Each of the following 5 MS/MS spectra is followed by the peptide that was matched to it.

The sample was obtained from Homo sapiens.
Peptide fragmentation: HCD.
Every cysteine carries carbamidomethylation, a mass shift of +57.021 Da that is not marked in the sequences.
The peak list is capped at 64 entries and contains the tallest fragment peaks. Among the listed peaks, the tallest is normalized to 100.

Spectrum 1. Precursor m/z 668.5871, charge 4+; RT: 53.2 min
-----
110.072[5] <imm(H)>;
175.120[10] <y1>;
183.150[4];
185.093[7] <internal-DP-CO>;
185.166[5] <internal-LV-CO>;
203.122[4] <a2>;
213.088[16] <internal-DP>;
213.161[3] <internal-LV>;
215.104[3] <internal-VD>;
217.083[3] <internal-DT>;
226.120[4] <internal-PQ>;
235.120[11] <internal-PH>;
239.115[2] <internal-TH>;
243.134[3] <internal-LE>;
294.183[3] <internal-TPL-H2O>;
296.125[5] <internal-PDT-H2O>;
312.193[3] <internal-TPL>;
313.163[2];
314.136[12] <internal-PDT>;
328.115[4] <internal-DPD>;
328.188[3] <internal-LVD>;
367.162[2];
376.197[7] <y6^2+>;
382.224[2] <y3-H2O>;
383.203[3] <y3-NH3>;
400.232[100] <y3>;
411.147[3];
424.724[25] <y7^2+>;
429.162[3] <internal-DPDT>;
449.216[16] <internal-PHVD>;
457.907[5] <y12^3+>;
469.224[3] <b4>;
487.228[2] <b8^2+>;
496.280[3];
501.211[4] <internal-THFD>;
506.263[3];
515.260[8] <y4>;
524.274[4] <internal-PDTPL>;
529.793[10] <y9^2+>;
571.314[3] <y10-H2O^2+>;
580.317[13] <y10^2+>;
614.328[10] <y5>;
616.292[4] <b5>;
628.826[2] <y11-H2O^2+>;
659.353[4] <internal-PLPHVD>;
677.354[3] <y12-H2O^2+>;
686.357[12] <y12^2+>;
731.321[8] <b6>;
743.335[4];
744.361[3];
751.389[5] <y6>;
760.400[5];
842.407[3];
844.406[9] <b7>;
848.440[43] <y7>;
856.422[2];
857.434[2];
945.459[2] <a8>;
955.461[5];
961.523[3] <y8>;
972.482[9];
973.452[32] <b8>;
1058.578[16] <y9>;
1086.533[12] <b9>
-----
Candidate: MVTHFDLELVDPDTPLPHVDPQR, 0.99
Error: +3.0 ppm
Explained intensity: 90%
Source protein: 7-alpha-hydroxycholest-4-en-3-one 12-alpha-hydroxylase (CYP8B1, Q9UNU6)
Observed mass: 2670.319 Da

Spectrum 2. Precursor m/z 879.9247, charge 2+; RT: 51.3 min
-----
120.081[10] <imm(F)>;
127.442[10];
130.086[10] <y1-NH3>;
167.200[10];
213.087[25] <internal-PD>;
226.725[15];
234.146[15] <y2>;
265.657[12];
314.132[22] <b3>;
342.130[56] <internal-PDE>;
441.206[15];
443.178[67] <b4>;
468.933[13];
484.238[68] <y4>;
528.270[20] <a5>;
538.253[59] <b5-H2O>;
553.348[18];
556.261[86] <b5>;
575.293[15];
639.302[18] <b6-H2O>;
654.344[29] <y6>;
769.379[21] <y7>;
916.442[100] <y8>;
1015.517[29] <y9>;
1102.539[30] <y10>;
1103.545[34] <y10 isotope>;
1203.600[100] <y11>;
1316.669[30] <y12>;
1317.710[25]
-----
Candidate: TPDEITSVFDGISYSK, 0.99
Error: -0.6 ppm
Explained intensity: 86%
Source protein: Glutamyl aminopeptidase (ENPEP, Q07075)
Observed mass: 1757.835 Da

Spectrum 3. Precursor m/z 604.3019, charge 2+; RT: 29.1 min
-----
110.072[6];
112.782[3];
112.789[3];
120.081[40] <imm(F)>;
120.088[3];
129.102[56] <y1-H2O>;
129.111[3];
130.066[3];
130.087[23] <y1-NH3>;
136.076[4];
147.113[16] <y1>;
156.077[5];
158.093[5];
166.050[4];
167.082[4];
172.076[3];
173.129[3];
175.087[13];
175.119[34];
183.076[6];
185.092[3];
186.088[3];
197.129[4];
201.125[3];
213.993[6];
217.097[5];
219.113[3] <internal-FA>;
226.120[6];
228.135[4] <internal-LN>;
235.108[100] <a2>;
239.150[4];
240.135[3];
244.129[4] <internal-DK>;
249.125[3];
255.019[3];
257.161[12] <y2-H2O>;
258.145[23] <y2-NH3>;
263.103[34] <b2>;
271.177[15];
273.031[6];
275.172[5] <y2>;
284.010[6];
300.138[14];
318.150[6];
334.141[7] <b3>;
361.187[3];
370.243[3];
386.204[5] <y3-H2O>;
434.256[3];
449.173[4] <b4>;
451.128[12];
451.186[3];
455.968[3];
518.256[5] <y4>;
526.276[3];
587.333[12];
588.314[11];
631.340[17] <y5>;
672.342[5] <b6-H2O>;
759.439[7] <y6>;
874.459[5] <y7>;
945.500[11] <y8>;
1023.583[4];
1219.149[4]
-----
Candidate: DFADKLNEQK, 0.99
Error: +1.0 ppm
Explained intensity: 61%
Source protein: ATP synthase peripheral stalk subunit b, mitochondrial (ATP5PB, P24539)
Observed mass: 1206.589 Da

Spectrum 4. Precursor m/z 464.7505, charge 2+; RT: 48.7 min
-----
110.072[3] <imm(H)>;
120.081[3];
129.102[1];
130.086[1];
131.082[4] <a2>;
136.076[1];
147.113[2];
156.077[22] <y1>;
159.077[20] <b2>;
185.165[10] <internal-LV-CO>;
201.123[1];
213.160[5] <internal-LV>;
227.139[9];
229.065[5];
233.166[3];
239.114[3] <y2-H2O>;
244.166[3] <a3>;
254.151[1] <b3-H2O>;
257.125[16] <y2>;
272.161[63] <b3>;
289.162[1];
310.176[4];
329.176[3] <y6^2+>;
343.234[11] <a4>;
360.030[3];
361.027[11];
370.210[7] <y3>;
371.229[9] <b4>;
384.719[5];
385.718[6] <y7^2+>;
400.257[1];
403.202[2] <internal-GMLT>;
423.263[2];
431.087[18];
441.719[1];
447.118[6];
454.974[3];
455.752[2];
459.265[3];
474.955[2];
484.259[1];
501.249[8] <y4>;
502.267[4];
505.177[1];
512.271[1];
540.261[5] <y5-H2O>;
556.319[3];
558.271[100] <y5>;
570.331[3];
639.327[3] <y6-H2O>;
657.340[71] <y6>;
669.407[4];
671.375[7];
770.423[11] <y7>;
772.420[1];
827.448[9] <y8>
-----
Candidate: TGLVGMLTH, 0.99
Error: +1.8 ppm
Explained intensity: 77%
Source protein: B box and SPRY domain-containing protein (BSPRY, Q5W0U4)
Observed mass: 927.486 Da

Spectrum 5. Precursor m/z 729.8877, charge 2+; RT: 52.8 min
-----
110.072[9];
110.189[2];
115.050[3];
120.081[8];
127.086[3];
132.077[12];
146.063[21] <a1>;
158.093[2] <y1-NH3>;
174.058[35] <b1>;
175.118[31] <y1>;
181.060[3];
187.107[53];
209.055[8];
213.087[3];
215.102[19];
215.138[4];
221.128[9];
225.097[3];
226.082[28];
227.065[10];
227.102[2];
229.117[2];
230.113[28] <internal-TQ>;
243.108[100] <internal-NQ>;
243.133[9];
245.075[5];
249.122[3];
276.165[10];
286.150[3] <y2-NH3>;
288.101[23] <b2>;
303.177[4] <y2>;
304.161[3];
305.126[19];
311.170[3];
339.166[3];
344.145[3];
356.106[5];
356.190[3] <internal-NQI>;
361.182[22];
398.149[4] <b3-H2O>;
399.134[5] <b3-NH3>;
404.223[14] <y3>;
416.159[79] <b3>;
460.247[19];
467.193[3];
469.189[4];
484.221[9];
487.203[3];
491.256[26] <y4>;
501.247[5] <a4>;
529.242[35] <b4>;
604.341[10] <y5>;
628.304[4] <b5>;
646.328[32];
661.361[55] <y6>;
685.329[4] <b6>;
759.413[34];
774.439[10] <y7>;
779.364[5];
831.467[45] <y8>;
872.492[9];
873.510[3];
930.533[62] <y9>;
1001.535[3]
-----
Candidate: (ac)-MNQIVGLGISTQR, 0.99
Error: -3.6 ppm
Explained intensity: 61%
Source protein: Glycerol kinase 5 (GK5, Q6ZS86)
Observed mass: 1457.761 Da